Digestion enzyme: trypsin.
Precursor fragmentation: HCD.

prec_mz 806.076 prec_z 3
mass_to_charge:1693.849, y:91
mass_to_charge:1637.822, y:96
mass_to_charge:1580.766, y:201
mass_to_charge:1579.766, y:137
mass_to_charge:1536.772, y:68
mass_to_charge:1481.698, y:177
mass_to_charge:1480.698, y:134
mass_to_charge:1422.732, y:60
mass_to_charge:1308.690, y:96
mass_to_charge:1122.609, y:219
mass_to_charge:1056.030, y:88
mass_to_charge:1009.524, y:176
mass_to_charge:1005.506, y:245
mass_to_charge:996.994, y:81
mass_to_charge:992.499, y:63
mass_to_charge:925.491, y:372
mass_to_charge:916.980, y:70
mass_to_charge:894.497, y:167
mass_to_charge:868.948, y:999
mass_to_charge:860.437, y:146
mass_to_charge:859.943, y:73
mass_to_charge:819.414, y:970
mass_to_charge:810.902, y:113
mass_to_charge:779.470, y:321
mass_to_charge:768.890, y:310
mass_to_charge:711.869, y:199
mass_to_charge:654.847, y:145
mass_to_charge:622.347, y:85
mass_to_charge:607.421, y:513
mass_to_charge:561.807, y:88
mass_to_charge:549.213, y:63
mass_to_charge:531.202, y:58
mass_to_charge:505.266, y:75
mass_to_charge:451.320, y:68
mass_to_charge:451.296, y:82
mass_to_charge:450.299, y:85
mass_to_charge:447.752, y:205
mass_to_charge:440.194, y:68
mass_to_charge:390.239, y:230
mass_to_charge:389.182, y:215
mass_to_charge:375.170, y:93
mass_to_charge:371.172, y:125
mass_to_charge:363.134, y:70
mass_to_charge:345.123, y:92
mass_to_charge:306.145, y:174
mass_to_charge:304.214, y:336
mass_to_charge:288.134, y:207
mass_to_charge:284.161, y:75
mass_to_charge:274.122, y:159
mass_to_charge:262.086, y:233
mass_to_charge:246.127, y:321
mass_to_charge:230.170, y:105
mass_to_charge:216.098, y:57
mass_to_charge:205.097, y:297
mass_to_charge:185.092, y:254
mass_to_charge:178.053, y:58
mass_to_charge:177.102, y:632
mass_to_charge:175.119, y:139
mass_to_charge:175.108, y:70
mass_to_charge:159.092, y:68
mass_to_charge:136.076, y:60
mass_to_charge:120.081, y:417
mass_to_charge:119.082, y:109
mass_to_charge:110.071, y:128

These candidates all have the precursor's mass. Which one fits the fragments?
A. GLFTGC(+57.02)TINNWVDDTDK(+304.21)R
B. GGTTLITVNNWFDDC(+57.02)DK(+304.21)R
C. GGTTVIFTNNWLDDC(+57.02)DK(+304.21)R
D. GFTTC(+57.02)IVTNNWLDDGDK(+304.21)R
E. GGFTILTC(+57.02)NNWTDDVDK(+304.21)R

D. The number of matched b and y ions is 3 for A, 4 for B, 5 for C, 25 for D and 3 for E.

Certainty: 90%
Assigned peaks:
mz,ion
175.119,y1
607.421,y2
304.214,y2²⁺
779.470,y4
390.239,y4²⁺
894.497,y5
447.752,y5²⁺
1009.524,y6
505.266,y6²⁺
1122.609,y7
561.807,y7²⁺
1308.690,y8
654.847,y8²⁺
1422.732,y9
711.869,y9²⁺
1536.772,y10
768.890,y10²⁺
1637.822,y11
819.414,y11²⁺
868.948,y12²⁺
925.491,y13²⁺
1005.506,y14²⁺
1056.030,y15²⁺
205.097,b2
306.145,b3
992.499,y6-NH3
810.902,y11-NH3²⁺
859.943,y12-H2O²⁺
860.437,y12-NH3²⁺
916.980,y13-NH3²⁺
996.994,y14-NH3²⁺
288.134,b3-H2O
389.182,b4-H2O
549.213,b5-H2O
177.102,a2
216.098,TN internal
246.127,C(+57.02)I-CO internal
262.086,TC(+57.02) internal
274.122,C(+57.02)I internal
345.123,TTC(+57.02)-H2O internal
363.134,TTC(+57.02) internal
375.170,TC(+57.02)I internal
120.081,Imm-F
159.092,Imm-W